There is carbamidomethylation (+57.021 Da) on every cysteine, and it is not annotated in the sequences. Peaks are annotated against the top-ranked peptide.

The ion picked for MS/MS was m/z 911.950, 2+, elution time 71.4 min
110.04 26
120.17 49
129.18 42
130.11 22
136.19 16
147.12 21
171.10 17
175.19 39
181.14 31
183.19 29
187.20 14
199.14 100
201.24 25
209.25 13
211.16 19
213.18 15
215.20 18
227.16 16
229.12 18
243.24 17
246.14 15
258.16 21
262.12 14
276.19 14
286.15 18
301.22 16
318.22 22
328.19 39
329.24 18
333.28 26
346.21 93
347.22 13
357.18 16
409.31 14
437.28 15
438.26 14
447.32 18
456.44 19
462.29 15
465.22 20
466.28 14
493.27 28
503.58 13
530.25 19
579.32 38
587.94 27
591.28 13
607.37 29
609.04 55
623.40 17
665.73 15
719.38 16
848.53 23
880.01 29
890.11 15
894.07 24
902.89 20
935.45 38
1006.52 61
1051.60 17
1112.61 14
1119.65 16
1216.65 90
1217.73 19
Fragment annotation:
* 175.19 = y1 +R
* 276.19 = y2 +T
* 333.28 = y3 +G
* 462.29 = y4 +E
* 591.28 = y5 +E
* 719.38 = y6 +K
* 848.53 = y7 +E
* 935.45 = y8 +S
* 1006.52 = y9 +A
* 1119.65 = y10 +I
* 1216.65 = y11 +P
* 609.04 = y11^2
* 199.14 = b2 +(+42.01)-VG
* 346.21 = b3 +F
* 493.27 = b4 +F
* 607.37 = b5 +N
* 258.16 = y2-H2O
* 181.14 = b2-H2O
* 328.19 = b3-H2O
* 171.10 = a2
* 318.22 = a3
* 465.22 = a4
* 579.32 = a5
* 902.89 = parent-H2O^2
* 120.17 = F immonium
* 1217.73 = y11 M+1
First choice: (+42.01)-VGFFNPIASEKEEGTR
Conf.: very likely, 90%
Explained intensity: 57%
Bonds covered: 14 of 15
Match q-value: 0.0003
Stretches of unproven order: V1-G2

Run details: The origin of the sample is Salmonella phage SPN3US. Sample details: material: cells; medium: M9CA medium with glucose. Protease used: trypsin. Data were collected on Orbitrap Fusion Lumos. Fragment m/z values are accurate only to about 0.5.